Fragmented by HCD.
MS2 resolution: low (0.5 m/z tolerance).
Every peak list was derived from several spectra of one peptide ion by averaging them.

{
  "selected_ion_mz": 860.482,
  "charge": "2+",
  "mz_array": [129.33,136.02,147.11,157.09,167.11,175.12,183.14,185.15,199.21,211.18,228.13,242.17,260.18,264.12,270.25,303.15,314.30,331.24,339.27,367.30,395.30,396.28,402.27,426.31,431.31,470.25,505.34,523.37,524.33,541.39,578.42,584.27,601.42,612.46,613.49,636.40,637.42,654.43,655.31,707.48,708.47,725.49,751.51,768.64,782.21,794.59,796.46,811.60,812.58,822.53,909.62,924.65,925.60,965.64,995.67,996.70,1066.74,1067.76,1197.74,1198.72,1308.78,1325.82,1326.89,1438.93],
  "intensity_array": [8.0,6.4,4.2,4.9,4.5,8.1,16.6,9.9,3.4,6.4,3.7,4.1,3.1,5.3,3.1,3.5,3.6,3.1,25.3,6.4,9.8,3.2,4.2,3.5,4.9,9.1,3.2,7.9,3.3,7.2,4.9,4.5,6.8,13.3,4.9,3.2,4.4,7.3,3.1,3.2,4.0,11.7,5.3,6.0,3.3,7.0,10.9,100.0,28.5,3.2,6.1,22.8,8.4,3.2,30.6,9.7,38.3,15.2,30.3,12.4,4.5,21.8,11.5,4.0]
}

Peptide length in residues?
It contains 16 residues.

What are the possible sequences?
1. PSPIQMAAIPLGLQQR - confident, 99%

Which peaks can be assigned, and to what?
167.11 (b(2)-H2O), 175.12 (y(1)), 185.15 (b(2)), 264.12 (b(3)-H2O), 303.15 (y(2)), 367.30 (a(4)), 395.30 (b(4)), 396.28 (b(4) isotope), 431.31 (y(3)), 505.34 (b(5)-H2O), 523.37 (b(5)), 524.33 (b(5) isotope), 601.42 (y(5)), 636.40 (b(6)-H2O), 637.42 (b(6)-NH3), 654.43 (b(6)), 655.31 (b(6) isotope), 707.48 (b(7)-H2O), 708.47 (b(7)-NH3), 725.49 (b(7)), 794.59 (y(7)-NH3), 796.46 (b(8)), 811.60 (y(7)), 812.58 (y(7) isotope), 909.62 (b(9)), 924.65 (y(8)), 925.60 (y(8) isotope), 995.67 (y(9)), 996.70 (y(9) isotope), 1066.74 (y(10)), 1067.76 (y(10) isotope), 1197.74 (y(11)), 1198.72 (y(11) isotope), 1308.78 (y(12)-NH3), 1325.82 (y(12)), 1326.89 (y(12) isotope), 1438.93 (y(13))

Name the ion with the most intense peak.
m/z 811.60, ion y(7), the last 7 residues (PLGLQQR), charge 1+.

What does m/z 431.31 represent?
m/z 431.31 is due to y(3), that is, the last 3 residues (QQR), charge 1+.

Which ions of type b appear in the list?
b2, b4, b5, b6, b7, b8 and b9.

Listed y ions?
y1, y2, y3, y5, y7, y8, y9, y10, y11, y12 and y13.